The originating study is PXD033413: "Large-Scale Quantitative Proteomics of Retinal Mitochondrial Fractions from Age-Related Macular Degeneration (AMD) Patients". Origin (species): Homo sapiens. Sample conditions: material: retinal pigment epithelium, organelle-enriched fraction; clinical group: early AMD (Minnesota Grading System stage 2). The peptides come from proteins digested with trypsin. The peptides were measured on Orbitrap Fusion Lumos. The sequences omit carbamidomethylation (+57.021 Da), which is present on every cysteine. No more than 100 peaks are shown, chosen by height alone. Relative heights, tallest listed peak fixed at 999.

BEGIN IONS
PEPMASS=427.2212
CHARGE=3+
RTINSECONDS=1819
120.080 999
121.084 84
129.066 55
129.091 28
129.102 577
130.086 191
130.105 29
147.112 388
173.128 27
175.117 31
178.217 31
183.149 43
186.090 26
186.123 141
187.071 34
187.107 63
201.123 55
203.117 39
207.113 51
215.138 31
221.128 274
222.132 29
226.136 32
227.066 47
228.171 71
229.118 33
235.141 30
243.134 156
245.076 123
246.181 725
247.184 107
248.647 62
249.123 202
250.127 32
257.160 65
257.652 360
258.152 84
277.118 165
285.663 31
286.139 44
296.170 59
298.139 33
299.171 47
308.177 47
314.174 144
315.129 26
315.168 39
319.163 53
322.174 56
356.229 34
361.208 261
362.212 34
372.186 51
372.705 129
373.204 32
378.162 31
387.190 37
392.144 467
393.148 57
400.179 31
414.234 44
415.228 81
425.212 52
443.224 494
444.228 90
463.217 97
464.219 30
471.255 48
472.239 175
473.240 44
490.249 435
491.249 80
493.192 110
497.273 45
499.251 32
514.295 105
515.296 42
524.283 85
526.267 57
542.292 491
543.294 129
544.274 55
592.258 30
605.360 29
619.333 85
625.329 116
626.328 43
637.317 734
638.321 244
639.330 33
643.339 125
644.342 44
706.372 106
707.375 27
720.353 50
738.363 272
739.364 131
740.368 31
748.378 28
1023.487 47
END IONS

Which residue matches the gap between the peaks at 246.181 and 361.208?
For a gap of 115.027, the match is aspartate (D), with residue mass 115.027.

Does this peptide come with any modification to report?
Nope.

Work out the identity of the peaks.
{"147.11": "y1", "246.18": "y2", "361.21": "y3", "490.25": "y4", "637.32": "y5", "319.16": "y5^2", "738.36": "y6", "1023.49": "y9", "129.07": "b2", "257.16": "b3", "443.22": "b5", "542.29": "b6", "643.34": "b7", "322.17": "b7^2", "129.10": "y1-18", "130.09": "y1-17", "228.17": "y2-18", "472.24": "y4-18", "720.35": "y6-18", "120.08": "b3-18^2", "296.17": "b4-18", "425.21": "b5-18", "524.28": "b6-18", "625.33": "b7-18", "387.19": "b8-17^2", "415.23": "a5", "514.30": "a6", "173.13": "internal-VT-28", "186.12": "internal-GK", "187.07": "internal-GE", "201.12": "internal-VT", "221.13": "internal-TF-28", "227.07": "internal-ED-18", "229.12": "internal-EV", "245.08": "internal-ED", "249.12": "internal-TF", "277.12": "internal-FE", "286.14": "internal-GEV", "315.17": "internal-KGE", "372.19": "internal-GKGE", "378.16": "internal-TFE", "392.14": "internal-FED", "414.23": "internal-KGEV", "493.19": "internal-TFED", "130.11": "y1-18 iso1", "222.13": "internal-TF-28 iso1", "247.18": "y2 iso1", "250.13": "internal-TF iso1", "362.21": "y3 iso1", "393.15": "internal-FED iso1", "444.23": "b5 iso1", "473.24": "y4-18 iso1", "491.25": "y4 iso1", "515.30": "a6 iso1", "543.29": "b6 iso1", "626.33": "b7-18 iso1", "638.32": "y5 iso1", "639.33": "y5 iso2", "644.34": "b7 iso1", "739.36": "y6 iso1", "740.37": "y6 iso2"}

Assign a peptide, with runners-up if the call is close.
AGKGEVTFEDVK
Probability correct: 99%

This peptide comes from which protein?
Electrogenic aspartate/glutamate antiporter SLC25A13, mitochondrial (SLC25A13, Q9UJS0), residues 102 to 113.

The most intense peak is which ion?
The signal at m/z 120.080 corresponds to b3-18^2, namely the first 3 residues (AGK), charge 2+ after loss of water.

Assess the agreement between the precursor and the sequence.
The computed m/z is 427.2225; the error is therefore -3.0 ppm.